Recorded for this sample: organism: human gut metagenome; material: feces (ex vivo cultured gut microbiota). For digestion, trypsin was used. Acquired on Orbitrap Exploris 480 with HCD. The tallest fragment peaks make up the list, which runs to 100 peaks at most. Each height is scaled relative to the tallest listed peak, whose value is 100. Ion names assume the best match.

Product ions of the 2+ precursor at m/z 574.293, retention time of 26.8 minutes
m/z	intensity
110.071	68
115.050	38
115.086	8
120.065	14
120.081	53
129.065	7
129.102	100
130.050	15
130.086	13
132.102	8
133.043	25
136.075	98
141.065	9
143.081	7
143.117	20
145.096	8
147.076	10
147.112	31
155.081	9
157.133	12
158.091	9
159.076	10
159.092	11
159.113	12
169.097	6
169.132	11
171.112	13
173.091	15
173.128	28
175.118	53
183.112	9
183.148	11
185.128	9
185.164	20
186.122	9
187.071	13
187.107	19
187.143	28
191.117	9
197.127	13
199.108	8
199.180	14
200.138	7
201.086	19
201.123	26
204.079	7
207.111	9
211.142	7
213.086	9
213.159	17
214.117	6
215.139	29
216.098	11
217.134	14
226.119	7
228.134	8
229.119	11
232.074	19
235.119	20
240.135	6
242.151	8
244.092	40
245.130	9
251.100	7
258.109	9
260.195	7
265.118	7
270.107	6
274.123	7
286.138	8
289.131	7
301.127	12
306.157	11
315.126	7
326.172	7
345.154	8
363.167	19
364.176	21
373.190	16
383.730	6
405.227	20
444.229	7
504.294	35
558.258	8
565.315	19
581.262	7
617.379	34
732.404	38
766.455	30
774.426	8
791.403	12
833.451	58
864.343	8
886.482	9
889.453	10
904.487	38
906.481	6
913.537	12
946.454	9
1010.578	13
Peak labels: 115.050 (b2) | 158.091 (y1-NH3) | 175.118 (y1) | 216.098 (a3) | 244.092 (b3) | 258.109 (internal-GEA) | 289.131 (y2-NH3) | 306.157 (y2) | 315.126 (b4) | 405.227 (y3) | 504.294 (y4) | 617.379 (y5) | 732.404 (y6) | 833.451 (y7) | 886.482 (y8-H2O) | 904.487 (y8)
Leading candidate: GGEATDIVVMR
Estimated confidence: toss-up
Competing matches: GGEATDLVVMR (toss-up)
I/L variants: identical fragment masses.
Measured neutral mass: 1146.571 Da